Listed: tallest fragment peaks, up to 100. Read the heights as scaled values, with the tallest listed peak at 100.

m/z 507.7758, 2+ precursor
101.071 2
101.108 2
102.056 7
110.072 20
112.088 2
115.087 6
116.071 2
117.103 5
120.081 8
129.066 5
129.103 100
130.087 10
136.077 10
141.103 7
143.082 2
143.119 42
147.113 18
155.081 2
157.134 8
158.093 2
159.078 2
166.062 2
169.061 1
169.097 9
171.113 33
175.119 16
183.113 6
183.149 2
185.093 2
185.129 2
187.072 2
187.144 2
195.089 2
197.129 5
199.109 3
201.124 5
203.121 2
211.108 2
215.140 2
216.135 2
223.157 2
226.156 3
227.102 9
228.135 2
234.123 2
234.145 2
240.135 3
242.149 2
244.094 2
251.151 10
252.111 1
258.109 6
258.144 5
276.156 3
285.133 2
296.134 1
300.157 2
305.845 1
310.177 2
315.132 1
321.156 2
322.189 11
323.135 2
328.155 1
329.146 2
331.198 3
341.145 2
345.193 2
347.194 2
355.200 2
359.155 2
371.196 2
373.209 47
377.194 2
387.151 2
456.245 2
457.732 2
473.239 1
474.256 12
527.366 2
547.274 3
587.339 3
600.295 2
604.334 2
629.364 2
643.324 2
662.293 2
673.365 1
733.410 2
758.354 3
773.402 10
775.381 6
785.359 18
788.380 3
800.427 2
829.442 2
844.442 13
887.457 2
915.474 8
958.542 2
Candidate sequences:
* VAAGEITPEK	almost certain, 99%
Modifications: none | Molecular formula: C44H75N11O16 | Error: -2.2 ppm | Explained intensity: 53% | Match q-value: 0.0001 | Source protein: Nitrite reductase [NAD(P)H] (nit-6, P38681) | Protein positions: 647-656
Matched peaks: 129.103 y1-H2O; 373.209 y3; 143.119 a2; 171.113 b2; 147.113 y1; 844.442 y8; 474.256 y4; 773.402 y7; 130.087 y1-NH3; 915.474 y9; 102.056 Imm-E; 258.109 AGE internal; 258.144 y2-H2O; 587.339 y5; 276.156 y2; 456.245 y4-H2O; 101.108 Imm-K; 300.157 GEI internal; 242.149 b3; 355.200 y3-H2O; 329.146 AAGE internal

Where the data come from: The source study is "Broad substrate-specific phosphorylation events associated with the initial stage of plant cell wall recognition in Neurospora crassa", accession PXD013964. Species: Neurospora crassa. Experimental condition: strain: FGSC 2489; genotype: wild type; medium: Vogel's salts, pre-grown on 2% sucrose; treatment: cellobiose; dose: 0.5%; time: 2 minute. Peptides were produced with trypsin as the protease. Note that the instrument was Q Exactive.